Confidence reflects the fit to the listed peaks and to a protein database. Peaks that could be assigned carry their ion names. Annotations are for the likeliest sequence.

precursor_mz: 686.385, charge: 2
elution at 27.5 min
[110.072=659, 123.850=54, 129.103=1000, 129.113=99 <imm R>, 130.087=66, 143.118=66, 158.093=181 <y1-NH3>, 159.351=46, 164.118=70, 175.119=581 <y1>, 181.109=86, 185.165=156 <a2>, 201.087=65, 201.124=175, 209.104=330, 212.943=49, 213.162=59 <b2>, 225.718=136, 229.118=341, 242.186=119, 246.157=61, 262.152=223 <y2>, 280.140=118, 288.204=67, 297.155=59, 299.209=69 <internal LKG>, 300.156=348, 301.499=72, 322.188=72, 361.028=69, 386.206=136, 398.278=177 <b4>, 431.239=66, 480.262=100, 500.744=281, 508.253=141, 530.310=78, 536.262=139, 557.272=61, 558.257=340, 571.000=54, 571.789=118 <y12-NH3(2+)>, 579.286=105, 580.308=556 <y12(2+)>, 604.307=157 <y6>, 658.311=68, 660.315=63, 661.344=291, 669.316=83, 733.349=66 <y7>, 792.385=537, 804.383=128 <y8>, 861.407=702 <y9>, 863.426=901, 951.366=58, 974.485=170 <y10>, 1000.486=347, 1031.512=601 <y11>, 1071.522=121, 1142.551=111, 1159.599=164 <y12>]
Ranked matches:
- VLKGIGAEAAAESR, high
Elemental formula: C58H102N18O20
Bond coverage: 9 of 13
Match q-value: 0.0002
Neutral mass: 1370.755 Da

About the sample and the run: This one is from Streptomyces peucetius subsp. caesius. Protease for the digest: trypsin. Fragmentation: HCD; instrument: Q Exactive HF.